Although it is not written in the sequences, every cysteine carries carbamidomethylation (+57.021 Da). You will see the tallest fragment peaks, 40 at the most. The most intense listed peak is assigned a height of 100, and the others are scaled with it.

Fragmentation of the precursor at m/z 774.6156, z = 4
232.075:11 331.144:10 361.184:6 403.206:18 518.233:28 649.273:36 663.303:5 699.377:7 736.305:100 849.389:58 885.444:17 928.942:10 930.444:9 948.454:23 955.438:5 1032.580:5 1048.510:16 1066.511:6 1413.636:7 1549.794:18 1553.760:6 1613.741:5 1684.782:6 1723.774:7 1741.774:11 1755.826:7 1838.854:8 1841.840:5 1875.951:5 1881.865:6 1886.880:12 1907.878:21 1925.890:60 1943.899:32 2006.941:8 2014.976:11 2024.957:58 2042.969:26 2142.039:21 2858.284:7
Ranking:
#1 CLYEGETAQIQSHISDTSIILSMDNNR [low]
Measured neutral mass: 3094.433 Da
Assignments:
232.075 11 unassigned
331.144 10 unassigned
361.184 6 unassigned
403.206 18 y3
518.233 28 y4
649.273 36 y5
663.303 5 unassigned
699.377 7 unassigned
736.305 100 y6
849.389 58 y7
885.444 17 unassigned
928.942 10 unassigned
930.444 9 unassigned
948.454 23 unassigned
955.438 5 unassigned
1032.580 5 unassigned
1048.510 16 unassigned
1066.511 6 unassigned
1413.636 7 unassigned
1549.794 18 unassigned
1553.760 6 unassigned
1613.741 5 b14-NH3
1684.782 6 unassigned
1723.774 7 unassigned
1741.774 11 unassigned
1755.826 7 unassigned
1838.854 8 unassigned
1841.840 5 unassigned
1875.951 5 unassigned
1881.865 6 unassigned
1886.880 12 unassigned
1907.878 21 unassigned
1925.890 60 unassigned
1943.899 32 unassigned
2006.941 8 unassigned
2014.976 11 unassigned
2024.957 58 unassigned
2042.969 26 unassigned
2142.039 21 unassigned
2858.284 7 unassigned

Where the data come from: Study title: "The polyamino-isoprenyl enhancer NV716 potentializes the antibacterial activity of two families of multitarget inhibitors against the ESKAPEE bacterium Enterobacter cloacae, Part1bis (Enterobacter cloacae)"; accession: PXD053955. Species of origin: Enterobacter cloacae. Experimental condition: strain: ATCC 23355; material: cell lysate; extract: streptavidin enrichment of click-labelled proteins. The peptides come from proteins digested with trypsin. The instrument in this experiment was Q Exactive Plus. Note that fragments of known charge are reported as if singly charged.